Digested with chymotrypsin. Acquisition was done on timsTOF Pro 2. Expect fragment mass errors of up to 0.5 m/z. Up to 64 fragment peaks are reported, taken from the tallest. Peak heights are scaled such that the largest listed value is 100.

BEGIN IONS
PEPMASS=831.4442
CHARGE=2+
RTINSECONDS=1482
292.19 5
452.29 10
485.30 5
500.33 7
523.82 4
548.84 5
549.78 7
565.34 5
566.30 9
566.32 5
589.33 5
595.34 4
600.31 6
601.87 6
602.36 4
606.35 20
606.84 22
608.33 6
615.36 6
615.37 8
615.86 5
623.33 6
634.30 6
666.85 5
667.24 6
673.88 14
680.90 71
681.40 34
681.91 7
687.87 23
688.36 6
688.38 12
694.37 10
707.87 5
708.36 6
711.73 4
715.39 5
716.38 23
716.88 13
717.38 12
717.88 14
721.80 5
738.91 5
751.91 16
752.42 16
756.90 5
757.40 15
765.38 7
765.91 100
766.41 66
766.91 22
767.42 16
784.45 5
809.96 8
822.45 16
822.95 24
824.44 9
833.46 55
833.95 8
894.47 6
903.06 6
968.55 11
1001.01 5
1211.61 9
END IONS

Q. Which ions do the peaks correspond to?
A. {"y5": 566.30, "y6": 694.37, "y7": 765.38, "y12++": 680.90, "b7": 784.45, "b9": 968.55, "b11": 1211.61, "b11++": 606.35, "b12++": 687.87, "b13++": 716.38, "b14++": 765.91, "p-H2O++": 822.45}

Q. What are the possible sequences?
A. VSDPKRTIAQDYGVL (99%)

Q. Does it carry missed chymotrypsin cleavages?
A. No cut occurred after Y12, so the count is 1.

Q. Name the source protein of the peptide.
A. Peroxiredoxin-1 (PRDX1, Q06830), residues 105 to 119.